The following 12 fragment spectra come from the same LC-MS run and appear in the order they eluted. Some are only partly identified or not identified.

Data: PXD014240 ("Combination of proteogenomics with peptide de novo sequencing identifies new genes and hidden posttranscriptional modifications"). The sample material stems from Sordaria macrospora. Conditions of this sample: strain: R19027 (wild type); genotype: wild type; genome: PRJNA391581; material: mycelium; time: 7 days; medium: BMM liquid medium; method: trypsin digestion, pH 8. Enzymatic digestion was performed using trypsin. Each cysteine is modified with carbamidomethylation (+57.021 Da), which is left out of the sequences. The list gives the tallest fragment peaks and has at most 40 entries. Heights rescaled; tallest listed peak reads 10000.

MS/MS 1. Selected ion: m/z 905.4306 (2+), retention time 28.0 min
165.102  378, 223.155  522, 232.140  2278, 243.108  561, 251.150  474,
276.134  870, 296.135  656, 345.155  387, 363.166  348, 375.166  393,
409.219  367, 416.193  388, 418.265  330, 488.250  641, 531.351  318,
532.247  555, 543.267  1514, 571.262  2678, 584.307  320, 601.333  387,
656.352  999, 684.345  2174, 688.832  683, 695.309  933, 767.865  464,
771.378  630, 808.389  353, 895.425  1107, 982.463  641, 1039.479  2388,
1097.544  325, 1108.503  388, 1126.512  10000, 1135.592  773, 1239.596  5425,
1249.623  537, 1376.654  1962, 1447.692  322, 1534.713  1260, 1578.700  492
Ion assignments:
- y2 +GR, 232.140
- y5 +AND, 532.247
- y6 +Y, 695.309
- y7 +I, 808.389
- y8 +S, 895.425
- y9 +S, 982.463
- y10 +G, 1039.479
- y11 +S, 1126.512
- y12 +I, 1239.596
- y13 +H, 1376.654
- y13 2+, 688.832
- y14 +A, 1447.692
- y15 +S, 1534.713
- y15 2+, 767.865
- b2 +FQ, 276.134
- b3 +S, 363.166
- b5 +AH, 571.262
- b6 +I, 684.345
- b7 +S, 771.378
- y11-H2O, 1108.503
- b3-H2O, 345.155
- b4-H2O, 416.193
- b11-H2O, 1097.544
- a5, 543.267
- a6, 656.352
- internal HI-CO, 223.155
- internal HI, 251.150
- internal SAH, 296.135
- internal SAHI, 409.219
Sequences that fit:
1) FQSAHISGSSIYANDGR [99%]
Modified residues: none

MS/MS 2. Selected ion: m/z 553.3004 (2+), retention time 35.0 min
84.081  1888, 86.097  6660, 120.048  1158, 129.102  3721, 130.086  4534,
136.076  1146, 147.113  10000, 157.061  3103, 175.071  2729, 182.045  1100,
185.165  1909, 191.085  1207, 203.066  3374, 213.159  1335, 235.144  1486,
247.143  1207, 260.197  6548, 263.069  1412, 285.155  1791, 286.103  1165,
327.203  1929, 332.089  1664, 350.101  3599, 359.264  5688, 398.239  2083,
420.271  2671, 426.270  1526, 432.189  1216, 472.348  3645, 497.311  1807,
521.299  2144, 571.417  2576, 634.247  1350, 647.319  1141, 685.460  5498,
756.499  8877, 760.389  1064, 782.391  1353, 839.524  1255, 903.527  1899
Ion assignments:
- y1 +K, 147.113
- y2 +I, 260.197
- y3 +V, 359.264
- y4 +I, 472.348
- y5 +V, 571.417
- y6 +N, 685.460
- y7 +A, 756.499
- y8 +M(+15.99), 903.527
- b2 +SD, 203.066
- b3 +M(+15.99), 350.101
- b6 +ANV, 634.247
- y1-H2O, 129.102
- y1-NH3, 130.086
- b3-CH4SO, 286.103
- b3-H2O, 332.089
- a2, 175.071
- prec-CH4SO 2+, 521.299
- internal VI-CO, 185.165
- internal VI, 213.159
- internal DM(+15.99), 263.069
- internal ANV, 285.155
- internal NVI, 327.203
- internal ANVI, 398.239
- internal NVIV, 426.270
- internal M(+15.99)ANV, 432.189
- imm(K-NH3), 84.081
- imm(L/I), 86.097
Sequences that fit:
1) SDM(+15.99)ANVIVIK [99%]
Modified residues: oxidation on M3

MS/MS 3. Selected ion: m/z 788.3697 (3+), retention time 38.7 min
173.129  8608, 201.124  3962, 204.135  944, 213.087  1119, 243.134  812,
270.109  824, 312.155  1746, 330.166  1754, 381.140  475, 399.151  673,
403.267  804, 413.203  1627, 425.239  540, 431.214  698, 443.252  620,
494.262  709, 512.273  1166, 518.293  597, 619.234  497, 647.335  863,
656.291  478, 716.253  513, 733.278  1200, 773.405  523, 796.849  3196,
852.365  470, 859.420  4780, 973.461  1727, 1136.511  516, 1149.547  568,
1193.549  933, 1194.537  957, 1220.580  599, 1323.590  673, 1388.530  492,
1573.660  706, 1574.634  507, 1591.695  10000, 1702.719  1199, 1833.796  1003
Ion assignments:
- y2 +GK, 204.135
- y4 +AK, 403.267
- y5 +D, 518.293
- y6 +E, 647.335
- y8 +PD, 859.420
- y9 +N, 973.461
- y10 +Y, 1136.511
- y11 +G, 1193.549
- y15, 1591.695
- y17 +LE, 1833.796
- b2 +TV, 201.124
- b3 +E, 330.166
- b4 +T, 431.214
- y15-H2O, 1573.660
- y16-H2O, 1702.719
- y16-NH3 2+, 852.365
- b3-H2O, 312.155
- b4-H2O, 413.203
- b5-H2O, 512.273
- a2, 173.129
- internal PD, 213.087
- internal LE, 243.134
- internal PGD, 270.109
- internal EPGD, 399.151
- internal ETVL, 443.252
- internal PGDEGY, 619.234
- internal PDEDAK, 656.291
Sequences that fit:
1) TVETVLEPGDEGYNPDEDAKGK [99%]
Modified residues: none

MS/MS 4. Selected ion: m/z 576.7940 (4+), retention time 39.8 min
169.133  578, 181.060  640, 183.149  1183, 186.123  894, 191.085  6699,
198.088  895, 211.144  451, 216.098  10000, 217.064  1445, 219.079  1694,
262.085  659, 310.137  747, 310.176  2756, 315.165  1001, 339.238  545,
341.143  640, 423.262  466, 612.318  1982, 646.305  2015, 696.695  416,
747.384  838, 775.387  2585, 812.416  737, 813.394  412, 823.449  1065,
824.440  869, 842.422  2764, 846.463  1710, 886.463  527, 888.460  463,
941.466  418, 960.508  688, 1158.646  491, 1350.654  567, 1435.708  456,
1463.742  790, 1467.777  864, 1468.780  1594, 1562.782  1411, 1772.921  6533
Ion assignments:
- y2 +YK, 310.176
- y3 +L, 423.262
- y7, 823.449
- y8 +H, 960.508
- y15 2+, 886.463
- b2 +SM, 219.079
- b17 2+, 941.466
- a2, 191.085
- internal TNV, 315.165
- internal PLK, 339.238
Sequences that fit:
1) SMTNVPLKTDQEHSEALLYK [90%]
Modified residues: none

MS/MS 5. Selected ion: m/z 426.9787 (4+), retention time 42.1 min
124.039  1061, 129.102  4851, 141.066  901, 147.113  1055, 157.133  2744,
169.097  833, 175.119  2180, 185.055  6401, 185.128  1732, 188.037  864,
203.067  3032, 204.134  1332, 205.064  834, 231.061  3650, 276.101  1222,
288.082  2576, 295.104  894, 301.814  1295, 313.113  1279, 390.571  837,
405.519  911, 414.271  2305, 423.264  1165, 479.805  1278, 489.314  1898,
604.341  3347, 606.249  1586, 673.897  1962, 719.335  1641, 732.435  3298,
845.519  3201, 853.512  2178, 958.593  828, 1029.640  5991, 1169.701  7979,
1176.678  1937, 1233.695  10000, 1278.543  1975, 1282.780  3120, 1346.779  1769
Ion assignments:
- y1 +R, 175.119
- y4 +SVK, 489.314
- y5 +D, 604.341
- y6 +K, 732.435
- y7 +L, 845.519
- y7 2+, 423.264
- y8 2+ +L, 479.805
- y9 +A, 1029.640
- y10 +M(+15.99), 1176.678
- y11 +G, 1233.695
- y12 +L, 1346.779
- y12 2+, 673.897
- b2 +DD, 231.061
- b3 +G, 288.082
- y11-CH4SO, 1169.701
- y12-CH4SO, 1282.780
- a2, 203.067
- internal AL-CO, 157.133
- internal AL, 185.128
- internal GM(+15.99), 205.064
- internal GM(+15.99)A, 276.101
Sequences that fit:
1) DDGALGM(+15.99)ALLKDSVKR [99%]
Modified residues: oxidation on M7

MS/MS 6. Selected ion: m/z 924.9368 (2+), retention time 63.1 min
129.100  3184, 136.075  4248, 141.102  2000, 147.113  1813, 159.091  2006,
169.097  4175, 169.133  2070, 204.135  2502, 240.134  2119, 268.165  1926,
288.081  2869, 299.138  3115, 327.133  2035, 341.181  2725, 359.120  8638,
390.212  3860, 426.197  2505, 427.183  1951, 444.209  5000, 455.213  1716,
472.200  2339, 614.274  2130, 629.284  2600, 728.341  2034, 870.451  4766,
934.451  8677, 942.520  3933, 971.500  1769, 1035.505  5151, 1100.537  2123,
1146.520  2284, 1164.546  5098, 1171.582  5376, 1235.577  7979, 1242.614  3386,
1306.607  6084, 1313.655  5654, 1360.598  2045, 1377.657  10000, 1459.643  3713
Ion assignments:
- y1 +K, 147.113
- y2 +G, 204.135
- y3 +W, 390.212
- y8, 942.520
- b2 +YY, 327.133
- b3 +V, 426.197
- b11, 1360.598
- b12 +V, 1459.643
- y1-H2O, 129.100
- a2, 299.138
- imm(Y), 136.075
- imm(W), 159.091
Sequences that fit:
1) YYVDNDHPGWLVWGK [99%]
Modified residues: none

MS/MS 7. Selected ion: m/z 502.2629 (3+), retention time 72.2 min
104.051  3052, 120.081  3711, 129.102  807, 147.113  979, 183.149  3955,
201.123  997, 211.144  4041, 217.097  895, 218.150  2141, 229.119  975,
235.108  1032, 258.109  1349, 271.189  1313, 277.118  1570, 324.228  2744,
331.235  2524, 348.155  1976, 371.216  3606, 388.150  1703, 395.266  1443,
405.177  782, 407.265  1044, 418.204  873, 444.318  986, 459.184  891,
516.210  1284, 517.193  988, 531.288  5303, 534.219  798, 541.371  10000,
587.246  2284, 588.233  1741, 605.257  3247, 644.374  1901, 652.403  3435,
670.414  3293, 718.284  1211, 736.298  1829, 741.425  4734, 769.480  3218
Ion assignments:
- y1 +K, 147.113
- y2 +A, 218.150
- y3 +L, 331.235
- y4 +L, 444.318
- y5 +P, 541.371
- y5 2+, 271.189
- y6 +E, 670.414
- y7 +V, 769.480
- b2 +QE, 258.109
- b3 +F, 405.177
- b4 +E, 534.219
- b5 +A, 605.257
- b6 +M, 736.298
- y1-H2O, 129.102
- y2-NH3, 201.123
- y6-H2O, 652.403
- b3-NH3, 388.150
- b4-H2O, 516.210
- b4-NH3, 517.193
- b5-H2O, 587.246
- b5-NH3, 588.233
- b6-H2O, 718.284
- internal PL-CO, 183.149
- internal PL, 211.144
- internal VE, 229.119
- internal EF, 277.118
- internal PLL, 324.228
- internal FEA, 348.155
- internal PLLA, 395.266
- imm(M), 104.051
- imm(F), 120.081
Sequences that fit:
1) QEFEAMVEPLLAK [99%]
Modified residues: none

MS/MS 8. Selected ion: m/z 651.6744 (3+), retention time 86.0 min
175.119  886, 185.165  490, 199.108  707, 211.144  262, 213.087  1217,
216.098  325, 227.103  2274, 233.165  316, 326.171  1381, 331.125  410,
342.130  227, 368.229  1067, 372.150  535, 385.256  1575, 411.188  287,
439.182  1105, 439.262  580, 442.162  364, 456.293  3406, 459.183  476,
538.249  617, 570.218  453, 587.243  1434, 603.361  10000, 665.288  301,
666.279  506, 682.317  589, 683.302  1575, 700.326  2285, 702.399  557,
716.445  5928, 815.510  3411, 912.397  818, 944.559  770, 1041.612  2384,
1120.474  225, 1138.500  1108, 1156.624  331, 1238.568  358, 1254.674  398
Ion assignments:
- y1 +R, 175.119
- y3 +PL, 385.256
- y4 +A, 456.293
- y5 +F, 603.361
- y6 +I, 716.445
- y7 +V, 815.510
- y8 +E, 944.559
- y9 +P, 1041.612
- b2 +TN, 216.098
- b3 +D, 331.125
- b4 +Q, 459.183
- b5 +Q, 587.243
- b6 +L, 700.326
- b8 +PD, 912.397
- b10 +PE, 1138.500
- y3-NH3, 368.229
- y4-NH3, 439.262
- b5-NH3, 570.218
- b6-H2O, 682.317
- b6-NH3, 683.302
- internal PE-CO, 199.108
- internal LP, 211.144
- internal PD, 213.087
- internal PE, 227.103
- internal LPD, 326.171
- internal DPE, 342.130
- internal DQQ, 372.150
- internal PDPE, 439.182
- internal PDPEV, 538.249
Sequences that fit:
1) TNDQQLPDPEVIFAPLR [99%]
Modified residues: none

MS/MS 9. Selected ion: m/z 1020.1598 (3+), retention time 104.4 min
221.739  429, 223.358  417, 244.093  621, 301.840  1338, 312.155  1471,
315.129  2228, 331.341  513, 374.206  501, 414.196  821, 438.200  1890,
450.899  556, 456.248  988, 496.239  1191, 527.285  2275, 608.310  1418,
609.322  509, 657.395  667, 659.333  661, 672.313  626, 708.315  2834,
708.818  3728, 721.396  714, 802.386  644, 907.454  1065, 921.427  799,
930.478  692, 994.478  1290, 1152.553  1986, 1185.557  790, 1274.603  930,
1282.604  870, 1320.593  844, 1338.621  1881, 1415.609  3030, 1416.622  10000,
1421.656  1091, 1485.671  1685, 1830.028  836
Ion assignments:
- y4, 438.200
- y6 +GL, 608.310
- y7 +L, 721.396
- y9 +GE, 907.454
- y10 +S, 994.478
- y12 +GT, 1152.553
- y14 +GE, 1338.621
- y15 +F, 1485.671
- b4, 456.248
- b5 +A, 527.285
- y4-CH4SO, 374.206
- y7-CH4SO, 657.395
- y14-H2O, 1320.593
- internal GEG, 244.093
- internal NEA, 315.129
Sequences that fit:
1) VINEAPTQVM(+15.99)DIFVFGEGTSGELGLGSM(+15.99)K [90%]
Modified residues: oxidation on M10 and oxidation on M28

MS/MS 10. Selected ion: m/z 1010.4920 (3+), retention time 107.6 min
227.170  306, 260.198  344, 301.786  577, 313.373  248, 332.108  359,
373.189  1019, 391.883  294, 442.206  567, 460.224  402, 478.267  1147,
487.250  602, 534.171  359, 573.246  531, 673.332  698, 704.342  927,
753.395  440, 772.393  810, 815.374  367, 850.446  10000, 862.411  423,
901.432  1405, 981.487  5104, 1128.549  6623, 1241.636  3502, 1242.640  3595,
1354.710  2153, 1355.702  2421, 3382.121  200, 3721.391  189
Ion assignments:
- y2 +LK, 260.198
- y4 +SM, 478.267
- y6 +FQ, 753.395
- y7 +P, 850.446
- y8 +M, 981.487
- y9 +F, 1128.549
- y10 +L, 1241.636
- y11 +L, 1354.710
- b5, 487.250
- b6 +W, 673.332
- b7 +V, 772.393
- b8 +E, 901.432
- internal ESD, 332.108
- internal PFQ, 373.189
- internal QSML, 460.224
- internal PFQSML, 704.342
- y10 isotope, 1242.640
Sequences that fit:
1) ATAKDWVESDTDDQLLLFMPFQSMLK [90%]
Modified residues: none

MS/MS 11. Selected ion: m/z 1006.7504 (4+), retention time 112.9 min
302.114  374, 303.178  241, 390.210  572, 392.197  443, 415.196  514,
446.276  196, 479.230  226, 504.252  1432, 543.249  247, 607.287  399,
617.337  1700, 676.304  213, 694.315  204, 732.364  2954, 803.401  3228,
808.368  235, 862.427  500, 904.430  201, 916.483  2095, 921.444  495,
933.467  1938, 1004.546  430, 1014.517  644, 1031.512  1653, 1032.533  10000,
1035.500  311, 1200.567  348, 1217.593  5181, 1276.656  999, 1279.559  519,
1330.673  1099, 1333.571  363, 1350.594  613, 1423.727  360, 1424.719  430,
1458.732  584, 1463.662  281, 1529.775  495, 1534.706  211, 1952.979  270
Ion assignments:
- y3 +AGR, 303.178
- y4 +S, 390.210
- y5 +N, 504.252
- y6 +I, 617.337
- y7 +D, 732.364
- y8 +A, 803.401
- y9 +L, 916.483
- y10 +D, 1031.512
- y11 +W, 1217.593
- y12 +I, 1330.673
- y13 +Q, 1458.732
- y14 +A, 1529.775
- b4, 446.276
- b8, 862.427
- b9 +A, 933.467
- b10 +V, 1032.533
- b12 +PF, 1276.656
- b13 +F, 1423.727
- b18, 1952.979
- y11-NH3, 1200.567
- b10-H2O, 1014.517
- a10, 1004.546
- internal WD, 302.114
- internal PFF, 392.197
- internal IWD, 415.196
- internal PFFS, 479.230
- internal PFFSQ, 607.287
- internal PFFSQS, 694.315
- b13 isotope, 1424.719
Sequences that fit:
1) KGFITGEEAVPFFSQSNLNEDALAQIWDLADINSAGR [99%]
Modified residues: none

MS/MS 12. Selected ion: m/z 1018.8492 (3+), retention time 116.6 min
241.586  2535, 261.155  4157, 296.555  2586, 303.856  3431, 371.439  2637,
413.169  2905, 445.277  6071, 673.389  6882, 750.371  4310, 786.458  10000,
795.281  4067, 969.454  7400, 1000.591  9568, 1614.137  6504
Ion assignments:
- y2 +NK, 261.155
- y4 +AL, 445.277
- y6 +VE, 673.389
- y7 +L, 786.458
- y9 +TL, 1000.591
- b9, 969.454
Sequences that fit:
1) SVAEDPQKNPEADTFYYVTLLVEALNK [60%]